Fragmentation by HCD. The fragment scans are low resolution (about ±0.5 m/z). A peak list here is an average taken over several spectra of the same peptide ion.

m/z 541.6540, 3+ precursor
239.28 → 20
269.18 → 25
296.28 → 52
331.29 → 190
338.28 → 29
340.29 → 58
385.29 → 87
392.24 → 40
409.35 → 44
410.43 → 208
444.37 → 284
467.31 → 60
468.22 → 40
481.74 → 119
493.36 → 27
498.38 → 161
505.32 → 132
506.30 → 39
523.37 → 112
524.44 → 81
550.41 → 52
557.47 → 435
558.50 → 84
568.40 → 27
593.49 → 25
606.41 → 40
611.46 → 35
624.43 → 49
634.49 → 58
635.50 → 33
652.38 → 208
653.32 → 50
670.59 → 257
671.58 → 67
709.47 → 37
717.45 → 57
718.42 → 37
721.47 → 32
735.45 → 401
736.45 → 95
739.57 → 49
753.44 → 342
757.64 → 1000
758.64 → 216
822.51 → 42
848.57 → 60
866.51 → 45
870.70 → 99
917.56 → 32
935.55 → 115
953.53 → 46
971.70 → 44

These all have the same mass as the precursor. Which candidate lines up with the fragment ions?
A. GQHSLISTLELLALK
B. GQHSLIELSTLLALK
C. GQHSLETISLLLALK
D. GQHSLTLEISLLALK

Result: C, GQHSLETISLLLALK. Compare the matched b and y ions: 6 for A, 6 for B, 14 for C and 9 for D.

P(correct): 0.99
Peak assignments: y3 331.29, b4-H2O 392.24, y4 444.37, b5-H2O 505.32, b5 523.37, y5 557.47, y5 M+1 558.50, a6 624.43, b6 652.38, b6 M+1 653.32, y6 670.59, y6 M+1 671.58, b7-H2O 735.45, b7-H2O M+1 736.45, b7 753.44, y7 757.64, y7 M+1 758.64, b8 866.51, y8 870.70, b9-H2O 935.55, b9 953.53, y9 971.70